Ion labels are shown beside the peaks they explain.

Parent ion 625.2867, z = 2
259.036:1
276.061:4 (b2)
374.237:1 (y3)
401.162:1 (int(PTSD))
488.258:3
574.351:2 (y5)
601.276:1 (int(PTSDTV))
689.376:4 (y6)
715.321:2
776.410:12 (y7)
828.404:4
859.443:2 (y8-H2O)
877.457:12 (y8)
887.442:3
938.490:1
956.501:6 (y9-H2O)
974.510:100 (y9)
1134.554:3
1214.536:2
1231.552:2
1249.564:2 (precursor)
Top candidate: DC(cam)PTSDTVNIK
How sure: 0.99
Modifications: carbamidomethylation on C2 | Monoisotopic mass: 1248.5656 Da | Mass error: -5.4 ppm | Intensity explained: 88% | Bond coverage: 6 of 10 | Termini: one end was not made by the enzyme

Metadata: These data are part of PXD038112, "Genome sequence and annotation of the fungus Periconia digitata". Sample origin: Periconia digitata. Recorded for this sample: strain: Y3 (CNCM I-4278); material: mycelium. Proteins were cut into peptides with trypsin. Acquisition was done on timsTOF Pro.